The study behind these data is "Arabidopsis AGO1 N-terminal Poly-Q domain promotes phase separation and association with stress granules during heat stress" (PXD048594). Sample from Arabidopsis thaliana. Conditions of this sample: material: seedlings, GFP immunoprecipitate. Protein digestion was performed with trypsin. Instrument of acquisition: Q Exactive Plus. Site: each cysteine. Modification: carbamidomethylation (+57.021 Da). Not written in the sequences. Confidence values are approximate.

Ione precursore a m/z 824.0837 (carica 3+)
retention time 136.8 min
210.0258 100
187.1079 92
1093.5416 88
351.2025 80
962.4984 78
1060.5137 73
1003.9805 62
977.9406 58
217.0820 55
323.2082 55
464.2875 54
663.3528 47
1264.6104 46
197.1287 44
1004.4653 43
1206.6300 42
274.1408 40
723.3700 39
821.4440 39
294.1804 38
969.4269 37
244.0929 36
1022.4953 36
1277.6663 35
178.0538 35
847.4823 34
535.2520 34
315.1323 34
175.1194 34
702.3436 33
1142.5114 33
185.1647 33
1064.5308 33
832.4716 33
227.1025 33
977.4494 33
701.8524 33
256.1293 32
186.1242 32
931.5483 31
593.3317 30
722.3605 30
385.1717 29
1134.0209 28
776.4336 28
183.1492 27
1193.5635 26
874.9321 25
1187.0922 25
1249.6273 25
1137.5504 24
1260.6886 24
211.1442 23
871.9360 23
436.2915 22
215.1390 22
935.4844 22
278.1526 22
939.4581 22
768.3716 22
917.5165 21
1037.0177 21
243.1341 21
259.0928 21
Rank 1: PGPVIEEVNEEALMDAIKEQMK 90%
Calculated monoisotopic mass: 2469.2131 Da; Precursor error: +6.5 ppm; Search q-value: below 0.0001; Observed mass: 2469.229 Da
Peak assignments: int(PV) at 197.1287, int(IE-CO) at 215.1390, int(IE) at 243.1341, int(NE) at 244.0929, int(EE) at 259.0928, y2 at 278.1526, a4 at 323.2082, b4 at 351.2025, a5 at 436.2915, b5 at 464.2875, y4 at 535.2520, b6 at 593.3317, y5 at 663.3528, b7 at 722.3605, y13^2 at 768.3716, y6 at 776.4336, b8 at 821.4440, y7 at 847.4823, y15^2 at 874.9321, b9 at 935.4844, y16^2 at 939.4581, y8 at 962.4984, y17^2 at 1003.9805, y18^2 at 1060.5137, b10 at 1064.5308, y9 at 1093.5416, y21^2 at 1187.0922, b11 at 1193.5635, y10 at 1206.6300, b12 at 1264.6104, y11 at 1277.6663